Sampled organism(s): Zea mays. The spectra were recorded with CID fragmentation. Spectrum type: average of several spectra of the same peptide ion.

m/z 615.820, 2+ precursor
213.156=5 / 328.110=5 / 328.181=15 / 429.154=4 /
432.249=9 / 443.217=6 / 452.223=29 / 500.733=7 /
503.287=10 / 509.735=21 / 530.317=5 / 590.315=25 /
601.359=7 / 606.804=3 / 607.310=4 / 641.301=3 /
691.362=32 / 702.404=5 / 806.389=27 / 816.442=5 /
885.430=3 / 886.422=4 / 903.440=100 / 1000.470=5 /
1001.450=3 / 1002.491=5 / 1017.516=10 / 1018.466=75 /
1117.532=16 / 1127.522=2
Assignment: IVDPDTSASLGR, probability 99%
Modified residues: none; Intensity explained: 88%; Order taken from the database: S9-R12
Peaks accounted for:
213.156=5 "b2" / 328.110=5 "internal DPD" / 328.181=15 "b3" / 429.154=4 "internal DPDT" /
432.249=9 "y4" / 443.217=6 "y9-H2O²⁺" / 452.223=29 "y9²⁺" / 500.733=7 "y10-H2O²⁺" /
503.287=10 "y5" / 509.735=21 "y10²⁺" / 530.317=5 "n/a" / 590.315=25 "y6" /
601.359=7 "n/a" / 606.804=3 "prec-H2O²⁺" / 607.310=4 "prec-H2O²⁺+i" / 641.301=3 "b6" /
691.362=32 "y7" / 702.404=5 "n/a" / 806.389=27 "y8" / 816.442=5 "n/a" /
885.430=3 "y9-H2O" / 886.422=4 "n/a" / 903.440=100 "y9" / 1000.470=5 "n/a" /
1001.450=3 "n/a" / 1002.491=5 "n/a" / 1017.516=10 "n/a" / 1018.466=75 "y10" /
1117.532=16 "y11" / 1127.522=2 "n/a"